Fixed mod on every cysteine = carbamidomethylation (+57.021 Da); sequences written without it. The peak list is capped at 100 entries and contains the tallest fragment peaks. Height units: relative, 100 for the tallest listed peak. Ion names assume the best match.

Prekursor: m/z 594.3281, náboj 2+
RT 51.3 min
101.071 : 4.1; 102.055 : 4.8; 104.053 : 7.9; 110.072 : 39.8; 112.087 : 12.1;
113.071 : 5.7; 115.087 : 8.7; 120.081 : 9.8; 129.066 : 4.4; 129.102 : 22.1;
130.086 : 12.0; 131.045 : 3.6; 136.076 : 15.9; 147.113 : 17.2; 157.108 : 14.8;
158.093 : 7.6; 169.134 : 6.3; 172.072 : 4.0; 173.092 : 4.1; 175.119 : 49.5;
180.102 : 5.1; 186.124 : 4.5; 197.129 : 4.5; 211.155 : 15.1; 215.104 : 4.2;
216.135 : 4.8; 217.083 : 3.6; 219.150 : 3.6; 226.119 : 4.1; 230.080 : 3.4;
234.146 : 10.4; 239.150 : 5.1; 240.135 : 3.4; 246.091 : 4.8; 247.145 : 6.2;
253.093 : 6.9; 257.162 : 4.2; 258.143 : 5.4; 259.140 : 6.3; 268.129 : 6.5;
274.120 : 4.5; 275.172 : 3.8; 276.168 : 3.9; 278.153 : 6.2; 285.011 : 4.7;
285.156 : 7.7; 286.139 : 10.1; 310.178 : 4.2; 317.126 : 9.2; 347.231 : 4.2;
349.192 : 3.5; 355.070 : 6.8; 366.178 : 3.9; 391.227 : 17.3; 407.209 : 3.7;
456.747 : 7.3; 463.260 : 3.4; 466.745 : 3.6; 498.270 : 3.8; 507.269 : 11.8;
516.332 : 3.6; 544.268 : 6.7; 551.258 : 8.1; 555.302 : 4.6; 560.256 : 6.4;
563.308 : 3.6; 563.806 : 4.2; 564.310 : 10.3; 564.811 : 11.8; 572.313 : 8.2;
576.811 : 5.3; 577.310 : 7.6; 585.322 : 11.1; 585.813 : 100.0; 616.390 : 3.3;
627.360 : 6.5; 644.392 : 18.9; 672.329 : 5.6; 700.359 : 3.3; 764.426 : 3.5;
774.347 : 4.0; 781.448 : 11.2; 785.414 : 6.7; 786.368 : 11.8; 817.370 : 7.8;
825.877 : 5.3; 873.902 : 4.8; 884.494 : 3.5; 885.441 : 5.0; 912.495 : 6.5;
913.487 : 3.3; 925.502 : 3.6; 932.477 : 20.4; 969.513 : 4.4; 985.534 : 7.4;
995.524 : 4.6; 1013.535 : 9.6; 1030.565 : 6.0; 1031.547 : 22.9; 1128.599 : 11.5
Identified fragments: 101.07 Q immonium, 104.05 M immonium, 110.07 H immonium, 112.09 R-NH3 immonium, 120.08 F immonium, 157.11 y1-H2O, 158.09 y1-NH3, 175.12 y1, 219.15 VF-CO internal, 239.15 b2-NH3, 247.15 VF internal, 259.14 y2-NH3, 276.17 y2, 391.23 b6++, 407.21 y3, 456.75 b7++, 466.75 y7++, 498.27 b8-H2O++, 507.27 b8++, 516.33 b4, 544.27 y4, 585.32 p-H2O++, 585.81 p-NH3++, 627.36 b5-NH3, 644.39 b5, 672.33 y5, 764.43 b6-NH3, 781.45 b6, 785.41 y6, 884.49 a7, 912.50 b7, 932.48 y7, 995.52 b8-H2O, 1013.54 b8, 1031.55 y8
Leading candidate: RVFLQHMTR - high
Chemical formula: C52H86N18O12S
Monoisotopic mass: 1186.6393 Da
Intensity explained: 52%
Protein's organism: Homo sapiens
Observed mass: 1186.642 Da
Order not shown by the fragments: none

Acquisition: The sample was taken from Homo sapiens. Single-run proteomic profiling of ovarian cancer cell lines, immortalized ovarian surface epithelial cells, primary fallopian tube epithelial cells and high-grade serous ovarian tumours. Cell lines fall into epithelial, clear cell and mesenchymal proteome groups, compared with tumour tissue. Sample conditions: material: cell line; strain: SNU119. Protein cleavage by trypsin. Fragmentation method: HCD.